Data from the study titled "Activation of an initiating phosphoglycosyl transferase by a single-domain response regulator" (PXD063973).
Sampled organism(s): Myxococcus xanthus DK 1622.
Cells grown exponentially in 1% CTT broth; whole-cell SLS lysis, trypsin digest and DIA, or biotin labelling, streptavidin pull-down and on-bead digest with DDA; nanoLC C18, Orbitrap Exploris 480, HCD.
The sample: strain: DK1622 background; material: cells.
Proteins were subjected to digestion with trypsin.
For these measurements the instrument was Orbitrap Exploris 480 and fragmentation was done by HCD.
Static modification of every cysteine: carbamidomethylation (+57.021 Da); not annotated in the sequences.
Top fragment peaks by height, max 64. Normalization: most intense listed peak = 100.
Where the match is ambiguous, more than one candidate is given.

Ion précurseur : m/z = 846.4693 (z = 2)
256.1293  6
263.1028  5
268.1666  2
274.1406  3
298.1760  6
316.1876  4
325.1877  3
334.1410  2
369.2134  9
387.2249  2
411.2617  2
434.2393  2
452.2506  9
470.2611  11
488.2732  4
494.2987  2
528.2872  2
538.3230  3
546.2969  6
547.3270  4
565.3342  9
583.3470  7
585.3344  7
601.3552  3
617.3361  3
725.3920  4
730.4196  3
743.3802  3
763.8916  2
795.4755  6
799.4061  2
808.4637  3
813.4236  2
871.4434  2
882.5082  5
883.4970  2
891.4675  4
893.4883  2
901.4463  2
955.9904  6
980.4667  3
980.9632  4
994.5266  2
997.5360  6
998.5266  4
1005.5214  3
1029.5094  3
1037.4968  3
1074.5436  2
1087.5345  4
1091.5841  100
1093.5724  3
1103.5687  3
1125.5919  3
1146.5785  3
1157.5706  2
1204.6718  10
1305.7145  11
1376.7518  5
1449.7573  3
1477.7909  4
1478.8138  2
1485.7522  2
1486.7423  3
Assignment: TLTATLPTYLNALSGR (prob. 0.99)
Molecular formula: C75H126N20O24
Monoisotopic mass: 1690.9254 Da
Error: -0.8 ppm
Source protein: Protein translocase subunit SecA (secA, Q1D1H8)
Location: 109-124
Species: Myxococcus xanthus
Observed mass: 1690.924 Da
Stretches of unproven order: T1-L2, N11-R16
Peak labels:
256.1293  6 int. TAT-H2O
263.1028  5 unassigned
268.1666  2 unassigned
274.1406  3 int. TAT
298.1760  6 b3-H2O
316.1876  4 b3
325.1877  3 unassigned
334.1410  2 unassigned
369.2134  9 b4-H2O
387.2249  2 b4
411.2617  2 unassigned
434.2393  2 unassigned
452.2506  9 unassigned
470.2611  11 b5-H2O
488.2732  4 b5
494.2987  2 unassigned
528.2872  2 unassigned
538.3230  3 unassigned
546.2969  6 y10^2
547.3270  4 unassigned
565.3342  9 unassigned
583.3470  7 b6-H2O
585.3344  7 unassigned
601.3552  3 b6
617.3361  3 y6
725.3920  4 unassigned
730.4196  3 y7
743.3802  3 unassigned
763.8916  2 unassigned
795.4755  6 unassigned
799.4061  2 unassigned
808.4637  3 unassigned
813.4236  2 unassigned
871.4434  2 unassigned
882.5082  5 unassigned
883.4970  2 unassigned
891.4675  4 unassigned
893.4883  2 y8
901.4463  2 unassigned
955.9904  6 unassigned
980.4667  3 unassigned
980.9632  4 unassigned
994.5266  2 y9
997.5360  6 unassigned
998.5266  4 unassigned
1005.5214  3 unassigned
1029.5094  3 unassigned
1037.4968  3 unassigned
1074.5436  2 y10-NH3
1087.5345  4 unassigned
1091.5841  100 y10
1093.5724  3 unassigned
1103.5687  3 unassigned
1125.5919  3 unassigned
1146.5785  3 unassigned
1157.5706  2 unassigned
1204.6718  10 y11
1305.7145  11 y12
1376.7518  5 y13
1449.7573  3 unassigned
1477.7909  4 y14
1478.8138  2 unassigned
1485.7522  2 unassigned
1486.7423  3 unassigned
Likely also present: EGKDNPFLSVPNLQDSPIPEALR, charge 3, m/z 846.11; its peaks: y5 585.3344, y7 795.4755, y8 882.5082, b8 901.4463, y9 997.5360, b10 1087.5345, y10 1125.5919